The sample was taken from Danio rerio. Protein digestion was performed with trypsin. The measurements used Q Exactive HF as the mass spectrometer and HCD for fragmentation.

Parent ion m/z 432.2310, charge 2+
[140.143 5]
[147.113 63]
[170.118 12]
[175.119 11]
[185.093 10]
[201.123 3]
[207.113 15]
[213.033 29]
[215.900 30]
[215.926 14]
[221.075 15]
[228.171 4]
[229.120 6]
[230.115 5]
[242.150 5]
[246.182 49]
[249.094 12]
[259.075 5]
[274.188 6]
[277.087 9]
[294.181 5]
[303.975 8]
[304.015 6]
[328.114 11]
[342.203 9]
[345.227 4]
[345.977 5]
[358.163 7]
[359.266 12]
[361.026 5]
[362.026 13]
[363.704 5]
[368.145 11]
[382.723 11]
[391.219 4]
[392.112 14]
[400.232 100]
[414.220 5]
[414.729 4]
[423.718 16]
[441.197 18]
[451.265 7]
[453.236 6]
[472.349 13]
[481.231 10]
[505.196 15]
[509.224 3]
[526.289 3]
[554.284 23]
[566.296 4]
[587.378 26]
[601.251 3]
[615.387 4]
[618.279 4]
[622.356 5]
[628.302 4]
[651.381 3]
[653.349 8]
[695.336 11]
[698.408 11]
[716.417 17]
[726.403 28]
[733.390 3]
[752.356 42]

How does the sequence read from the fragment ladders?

With a charge of 2+, the precursor at m/z 432.2310 amounts to 862.447 Da as a neutral molecule.

y ladder as read from the C-terminus, with water plus a proton (19.018) as the base:
y1 147.113: +128.095 = K
y2 246.182: +99.069 = V
y3 359.266: +113.084 = L/I
y4 472.349: +113.083 = L/I
y5 587.378: +115.029 = D
y6 716.417: +129.039 = E
Subtracting the last y ion from MH+: 147.04 = M(+15.99)

b ions, from the N-terminus, starting at a proton (1.007):
b2 277.087: +276.080 = a gap that may be E + M(+15.99) (this step gives no order)
b3 392.112: +115.025 = D
b4 505.196: +113.084 = L/I
b5 618.279: +113.083 = L/I
From the final b ion to the whole peptide (MH+ minus water): 227.17 = a gap that may be K + V (this step gives no order)

The match is the peptide M[Oxidation]EDLIVK. Its calculated mass is 862.447 Da. The mass differences alone cannot distinguish L from I.

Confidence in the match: very strong
Fragment matches: y1 147.113, y2-H2O 228.171, y2 246.182, a2 249.094, b2-H2O 259.075, b2 277.087, b3-CH4SO 328.114, internal DLI 342.203, internal EDL 358.163, y3 359.266, b3 392.112, precursor-CH4SO^2 400.232, precursor-NH3^2 423.718, b4-CH4SO 441.197, y4 472.349, b4 505.196, b5-CH4SO 554.284, y5 587.378, b5 618.279, b6-CH4SO 653.349, y6-H2O 698.408, y6 716.417
Likely interfering peptide: IGEDYIR, charge 2, m/z 433.23; its peaks: y1 175.119, y3 451.265, y4 566.296, y5 695.336, y6 752.356